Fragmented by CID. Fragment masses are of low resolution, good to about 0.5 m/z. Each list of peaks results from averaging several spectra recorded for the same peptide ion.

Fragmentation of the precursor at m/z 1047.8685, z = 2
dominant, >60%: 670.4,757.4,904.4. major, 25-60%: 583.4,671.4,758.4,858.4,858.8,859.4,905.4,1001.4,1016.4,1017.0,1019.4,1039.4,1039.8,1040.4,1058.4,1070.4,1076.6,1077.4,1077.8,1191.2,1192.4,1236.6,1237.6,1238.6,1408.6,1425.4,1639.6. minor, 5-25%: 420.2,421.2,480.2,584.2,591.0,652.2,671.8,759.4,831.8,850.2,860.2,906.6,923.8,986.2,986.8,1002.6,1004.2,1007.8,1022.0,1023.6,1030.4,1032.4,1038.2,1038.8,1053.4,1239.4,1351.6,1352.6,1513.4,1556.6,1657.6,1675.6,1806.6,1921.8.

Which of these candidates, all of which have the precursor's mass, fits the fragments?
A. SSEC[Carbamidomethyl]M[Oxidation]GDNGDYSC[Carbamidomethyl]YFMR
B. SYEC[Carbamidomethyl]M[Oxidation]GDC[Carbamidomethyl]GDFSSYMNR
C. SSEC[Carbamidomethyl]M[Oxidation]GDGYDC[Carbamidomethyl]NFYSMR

SYEC[Carbamidomethyl]M[Oxidation]GDC[Carbamidomethyl]GDFSSYMNR, choice B.

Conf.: secure, 99%
Fragment annotation: {"420.2": "y3", "583.4": "y4", "670.4": "y5", "757.4": "y6", "904.4": "y7", "1076.6": "y9", "1236.6": "y10", "1351.6": "y11", "1408.6": "y12", "858.4": "y14++", "1019.4": "b8", "1425.4": "b12", "1675.6": "b14", "1806.6": "b15", "1001.4": "b8-H2O", "1058.4": "b9-H2O", "1657.6": "b14-H2O", "1038.8": "p-H2O++", "1039.8": "p-NH3++", "671.4": "y5 isotope", "758.4": "y6 isotope", "905.4": "y7 isotope", "1002.6": "b8-H2O isotope", "1077.4": "y9 isotope", "1237.6": "y10 isotope", "1352.6": "y11 isotope"}